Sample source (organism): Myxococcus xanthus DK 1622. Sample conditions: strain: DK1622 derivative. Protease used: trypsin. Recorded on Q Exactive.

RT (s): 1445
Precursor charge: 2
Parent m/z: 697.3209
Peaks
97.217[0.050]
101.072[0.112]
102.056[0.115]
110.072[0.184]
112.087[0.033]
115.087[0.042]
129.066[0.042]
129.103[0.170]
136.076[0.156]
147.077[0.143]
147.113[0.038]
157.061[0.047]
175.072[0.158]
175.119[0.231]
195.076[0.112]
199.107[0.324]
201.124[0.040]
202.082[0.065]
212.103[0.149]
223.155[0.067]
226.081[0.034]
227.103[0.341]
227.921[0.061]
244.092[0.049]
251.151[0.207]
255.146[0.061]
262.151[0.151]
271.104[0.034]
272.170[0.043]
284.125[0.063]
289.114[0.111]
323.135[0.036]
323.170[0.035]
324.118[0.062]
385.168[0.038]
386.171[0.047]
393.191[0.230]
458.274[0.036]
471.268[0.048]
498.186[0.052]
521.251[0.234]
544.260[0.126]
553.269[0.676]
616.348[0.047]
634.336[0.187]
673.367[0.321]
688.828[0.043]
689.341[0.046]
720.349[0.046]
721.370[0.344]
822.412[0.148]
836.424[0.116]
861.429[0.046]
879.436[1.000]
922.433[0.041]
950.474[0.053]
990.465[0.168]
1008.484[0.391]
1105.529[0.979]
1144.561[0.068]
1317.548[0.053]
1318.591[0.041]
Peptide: SSNPEGTSLQMSR (prob. 99%)
Molecular formula: C54H92N18O23S
Precursor mass error: -2.2 ppm
Backbone bonds with an ion: 11 of 12
Species: Myxococcus xanthus
Measured neutral mass: 1392.627 Da
What each peak is:
101.072 Imm-Q
102.056 Imm-E
112.087 Imm-R-NH3
147.077 a2
157.061 b2-H2O
175.072 b2
175.119 y1
199.107 internal PE-CO
201.124 internal SL
202.082 internal SN
212.103 internal NP
227.103 internal PE
262.151 y2
271.104 b3-H2O
284.125 internal PEG
289.114 b3
386.171 b4
393.191 y3
498.186 b5-NH3
521.251 y4
544.260 y10-H2O++
553.269 y10++
634.336 y5
721.370 y6
822.412 y7
861.429 y8-H2O
879.436 y8
990.465 y9-H2O
1008.484 y9
1105.529 y10